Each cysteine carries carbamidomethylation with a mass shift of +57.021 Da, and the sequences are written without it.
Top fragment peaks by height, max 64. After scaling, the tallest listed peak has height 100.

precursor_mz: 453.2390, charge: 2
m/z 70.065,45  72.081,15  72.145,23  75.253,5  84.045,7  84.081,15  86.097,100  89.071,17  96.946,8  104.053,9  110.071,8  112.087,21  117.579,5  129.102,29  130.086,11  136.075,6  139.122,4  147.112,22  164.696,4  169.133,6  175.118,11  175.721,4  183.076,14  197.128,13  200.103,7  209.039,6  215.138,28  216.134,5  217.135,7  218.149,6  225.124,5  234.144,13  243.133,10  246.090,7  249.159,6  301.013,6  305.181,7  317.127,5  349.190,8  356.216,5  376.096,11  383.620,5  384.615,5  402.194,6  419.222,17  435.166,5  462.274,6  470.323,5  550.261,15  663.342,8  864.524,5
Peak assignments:
mz,ion
147.112,y1
234.144,y2
305.181,y3
419.222,y4
550.261,y5
663.342,y6
243.133,b2
356.216,b3
129.102,y1-18
130.086,y1-17
216.134,y2-18
402.194,y4-17
225.124,b2-18
215.138,a2
246.090,int MN
317.127,int MNA
84.045,imm. E-18
84.081,imm. K-17
86.097,imm. L/I
104.053,imm. M
What it could be:
* ELLMNASK - 99%
Monoisotopic mass: 904.4688 Da
Precursor error: -5.9 ppm
Share of listed intensity explained: 52%
Source protein: Putative Histidine kinase family (NITMOv2_2701, A0A0K2GER9)
Order taken from the database: E1-L2

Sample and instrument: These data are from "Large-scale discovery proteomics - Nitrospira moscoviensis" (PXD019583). The sample analysed here came from Nitrospira moscoviensis. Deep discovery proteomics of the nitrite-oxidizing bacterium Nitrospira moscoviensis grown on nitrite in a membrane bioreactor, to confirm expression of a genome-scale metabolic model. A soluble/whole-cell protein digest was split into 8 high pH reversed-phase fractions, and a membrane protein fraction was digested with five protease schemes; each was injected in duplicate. Conditions of this sample: run type: fraction series; strain: M-1; genome: NZ_CP011801.1; material: cells; medium: NOB mineral salts medium with nitrite; setting: membrane bioreactor, steady state; extract: soluble protein fraction, high pH reversed-phase fractionated; fraction: high pH fraction 8. Proteins were proteolysed with trypsin. The instrument was Q Exactive.